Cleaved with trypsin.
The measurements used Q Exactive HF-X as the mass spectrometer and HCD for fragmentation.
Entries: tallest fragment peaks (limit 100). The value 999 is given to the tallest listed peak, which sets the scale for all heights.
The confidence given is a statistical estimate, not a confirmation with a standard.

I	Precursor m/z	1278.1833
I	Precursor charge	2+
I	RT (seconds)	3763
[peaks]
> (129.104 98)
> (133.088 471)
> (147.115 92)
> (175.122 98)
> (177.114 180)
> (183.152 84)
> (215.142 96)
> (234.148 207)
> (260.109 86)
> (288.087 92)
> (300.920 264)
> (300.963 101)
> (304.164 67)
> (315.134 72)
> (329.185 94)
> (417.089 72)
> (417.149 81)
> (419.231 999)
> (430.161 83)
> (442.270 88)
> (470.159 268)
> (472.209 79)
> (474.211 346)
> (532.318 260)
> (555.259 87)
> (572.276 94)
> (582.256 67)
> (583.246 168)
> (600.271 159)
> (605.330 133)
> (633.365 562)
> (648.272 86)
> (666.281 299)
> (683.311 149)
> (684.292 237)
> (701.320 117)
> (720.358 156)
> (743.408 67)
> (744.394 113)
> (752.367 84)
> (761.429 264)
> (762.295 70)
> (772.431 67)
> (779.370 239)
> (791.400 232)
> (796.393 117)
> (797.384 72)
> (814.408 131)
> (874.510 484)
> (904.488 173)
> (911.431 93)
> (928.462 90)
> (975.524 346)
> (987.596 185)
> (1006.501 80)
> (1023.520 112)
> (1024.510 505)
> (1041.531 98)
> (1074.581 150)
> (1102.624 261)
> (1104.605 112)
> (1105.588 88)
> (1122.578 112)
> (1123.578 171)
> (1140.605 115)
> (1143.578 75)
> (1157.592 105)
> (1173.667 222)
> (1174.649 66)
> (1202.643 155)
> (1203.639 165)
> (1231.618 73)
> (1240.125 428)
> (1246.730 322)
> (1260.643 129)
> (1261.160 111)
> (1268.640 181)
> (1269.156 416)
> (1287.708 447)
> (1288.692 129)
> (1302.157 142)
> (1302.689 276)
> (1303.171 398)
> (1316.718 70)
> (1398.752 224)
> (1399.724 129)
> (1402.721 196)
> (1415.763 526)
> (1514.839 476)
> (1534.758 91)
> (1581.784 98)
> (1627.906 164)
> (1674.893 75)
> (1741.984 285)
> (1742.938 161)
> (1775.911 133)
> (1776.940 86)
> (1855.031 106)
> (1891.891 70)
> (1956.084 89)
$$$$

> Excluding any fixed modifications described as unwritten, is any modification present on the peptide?
Negative.

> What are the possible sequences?
QADDGLTLNLVQNADILQTIGQSK
How sure: almost certain, 99%

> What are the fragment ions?
147.12 [y(1)], 234.15 [y(2)], 419.23 [y(4)], 532.32 [y(5)], 633.37 [y(6)], 761.43 [y(7)], 874.51 [y(8)], 987.60 [y(9)], 1102.62 [y(10)], 1173.67 [y(11)], 1287.71 [y(12)], 1415.76 [y(13)], 1514.84 [y(14)], 315.13 [b(3)], 430.16 [b(4)], 600.27 [b(6)], 701.32 [b(7)], 814.41 [b(8)], 1041.53 [b(10)], 1140.61 [b(11)], 129.10 [y(1)-H2O], 743.41 [y(7)-H2O], 744.39 [y(7)-NH3], 1398.75 [y(13)-NH3], 470.16 [b(5)-NH3], 582.26 [b(6)-H2O], 583.25 [b(6)-NH3], 683.31 [b(7)-H2O], 684.29 [b(7)-NH3], 796.39 [b(8)-H2O], 797.38 [b(8)-NH3], 911.43 [b(9)-NH3], 1023.52 [b(10)-H2O], 1024.51 [b(10)-NH3], 1123.58 [b(11)-NH3], 1776.94 [b(17)-H2O], 572.28 [a(6)], 215.14 [LT internal], 288.09 [DDG internal], 329.19 [TLN internal], 442.27 [LTLN internal]

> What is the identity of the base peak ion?
At m/z 419.231 the ion is y(4), which denotes the last 4 residues (GQSK), charge 1+.

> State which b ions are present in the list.
b3, b4, b6, b7, b8, b10 and b11.

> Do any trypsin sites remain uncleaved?
No missed sites.

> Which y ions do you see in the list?
y1, y2, y4, y5, y6, y7, y8, y9, y10, y11, y12, y13 and y14.